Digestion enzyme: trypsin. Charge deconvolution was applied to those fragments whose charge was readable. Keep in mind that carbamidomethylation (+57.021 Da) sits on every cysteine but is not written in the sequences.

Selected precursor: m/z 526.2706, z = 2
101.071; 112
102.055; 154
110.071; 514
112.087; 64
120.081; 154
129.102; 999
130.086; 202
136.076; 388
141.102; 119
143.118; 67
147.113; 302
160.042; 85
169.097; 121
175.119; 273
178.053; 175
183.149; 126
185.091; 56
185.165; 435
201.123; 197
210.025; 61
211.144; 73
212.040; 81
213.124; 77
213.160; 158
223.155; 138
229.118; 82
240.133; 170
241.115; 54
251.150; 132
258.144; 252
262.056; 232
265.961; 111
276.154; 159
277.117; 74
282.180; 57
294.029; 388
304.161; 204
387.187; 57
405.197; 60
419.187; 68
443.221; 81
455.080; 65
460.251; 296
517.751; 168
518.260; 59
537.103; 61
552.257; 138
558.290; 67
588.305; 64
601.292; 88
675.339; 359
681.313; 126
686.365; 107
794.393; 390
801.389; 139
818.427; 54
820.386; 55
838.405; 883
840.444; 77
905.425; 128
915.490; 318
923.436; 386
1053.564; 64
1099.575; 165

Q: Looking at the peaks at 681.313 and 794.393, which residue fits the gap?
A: The residue matching the gap of 113.080 is leucine or isoleucine (L/I), residue mass 113.084.

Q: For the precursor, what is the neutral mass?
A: The calculation (m/z − 1.00728) × 2 returns 1050.527 Da.

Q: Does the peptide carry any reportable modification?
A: The answer is no.

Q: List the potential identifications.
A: KELEFEEK
Estimated probability: 99%

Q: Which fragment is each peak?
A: E immonium at 102.055; F immonium at 120.081; y1-H2O at 129.102; y1-NH3 at 130.086; y1 at 147.113; b2-H2O at 240.133; b2-NH3 at 241.115; b2 at 258.144; y2 at 276.154; y3-H2O at 387.187; y3 at 405.197; precursor-NH3^2 at 517.751; y5 at 681.313; y6 at 794.393; b7 at 905.425; y7 at 923.436

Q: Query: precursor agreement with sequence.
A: A theoretical m/z of 526.2689 puts the error at +3.1 ppm.

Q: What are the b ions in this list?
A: b2 and b7.

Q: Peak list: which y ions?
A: y1, y2, y3, y5, y6 and y7.

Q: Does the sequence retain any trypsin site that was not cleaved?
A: Missed after K1; count 1.